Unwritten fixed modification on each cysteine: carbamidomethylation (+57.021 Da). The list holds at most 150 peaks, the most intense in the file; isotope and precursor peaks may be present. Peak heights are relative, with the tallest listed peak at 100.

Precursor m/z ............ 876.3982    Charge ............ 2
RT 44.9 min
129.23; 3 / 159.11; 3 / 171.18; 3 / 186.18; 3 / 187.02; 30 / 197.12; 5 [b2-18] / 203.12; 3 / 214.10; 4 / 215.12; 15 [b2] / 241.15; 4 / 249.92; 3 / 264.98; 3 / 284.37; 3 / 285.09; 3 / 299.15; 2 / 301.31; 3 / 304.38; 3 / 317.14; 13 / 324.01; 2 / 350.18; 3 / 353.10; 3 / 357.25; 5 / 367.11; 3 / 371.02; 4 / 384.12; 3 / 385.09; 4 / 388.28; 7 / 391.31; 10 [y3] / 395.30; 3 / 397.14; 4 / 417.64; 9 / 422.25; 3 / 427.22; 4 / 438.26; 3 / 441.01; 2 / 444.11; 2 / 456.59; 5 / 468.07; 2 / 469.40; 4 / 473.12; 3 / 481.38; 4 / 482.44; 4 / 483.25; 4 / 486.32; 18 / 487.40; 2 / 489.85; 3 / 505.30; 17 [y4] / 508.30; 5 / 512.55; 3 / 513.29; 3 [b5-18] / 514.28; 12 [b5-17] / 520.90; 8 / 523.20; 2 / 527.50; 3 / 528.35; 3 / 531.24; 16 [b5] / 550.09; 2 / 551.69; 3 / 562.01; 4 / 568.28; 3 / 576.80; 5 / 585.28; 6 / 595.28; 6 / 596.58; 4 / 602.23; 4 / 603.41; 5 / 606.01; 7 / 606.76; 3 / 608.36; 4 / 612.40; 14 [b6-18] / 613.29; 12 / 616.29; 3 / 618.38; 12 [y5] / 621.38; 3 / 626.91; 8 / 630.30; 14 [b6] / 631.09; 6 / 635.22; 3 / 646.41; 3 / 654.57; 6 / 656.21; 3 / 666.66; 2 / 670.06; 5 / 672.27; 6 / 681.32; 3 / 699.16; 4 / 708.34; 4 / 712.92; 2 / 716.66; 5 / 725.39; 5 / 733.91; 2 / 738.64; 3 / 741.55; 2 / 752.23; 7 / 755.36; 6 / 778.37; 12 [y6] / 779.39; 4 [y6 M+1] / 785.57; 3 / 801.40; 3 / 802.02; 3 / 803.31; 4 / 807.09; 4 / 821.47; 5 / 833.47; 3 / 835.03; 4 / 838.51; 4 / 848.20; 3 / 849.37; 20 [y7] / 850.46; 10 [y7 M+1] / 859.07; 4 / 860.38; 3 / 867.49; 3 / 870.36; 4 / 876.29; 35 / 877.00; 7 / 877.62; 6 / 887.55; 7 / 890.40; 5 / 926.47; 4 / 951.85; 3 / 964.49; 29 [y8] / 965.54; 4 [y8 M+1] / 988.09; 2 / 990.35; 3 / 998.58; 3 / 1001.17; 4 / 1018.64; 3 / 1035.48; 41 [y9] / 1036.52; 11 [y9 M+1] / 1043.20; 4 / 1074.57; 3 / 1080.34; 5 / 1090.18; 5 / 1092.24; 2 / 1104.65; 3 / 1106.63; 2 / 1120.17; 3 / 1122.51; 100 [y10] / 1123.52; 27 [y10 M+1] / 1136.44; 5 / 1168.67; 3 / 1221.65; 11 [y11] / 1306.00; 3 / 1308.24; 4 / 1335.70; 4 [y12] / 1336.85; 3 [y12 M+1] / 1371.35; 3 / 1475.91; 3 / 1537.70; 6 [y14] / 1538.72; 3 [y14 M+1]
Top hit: TLSDNVSADACLNSER [99%]
Calculated monoisotopic mass: 1750.7792 Da
Mass error: +1.5 ppm
Explained intensity: 42%
Measured neutral mass: 1750.782 Da

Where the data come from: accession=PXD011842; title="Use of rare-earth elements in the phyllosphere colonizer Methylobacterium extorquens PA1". Material from Methylorubrum extorquens PA1 was analysed. Recorded for this sample: strain: PA1; material: bacterial cells; setting: in planta (Arabidopsis thaliana phyllosphere). The enzyme used for digestion was trypsin. Mass spectrometer Orbitrap Fusion, fragmentation HCD. The fragment scans are low resolution (about ±0.5 m/z).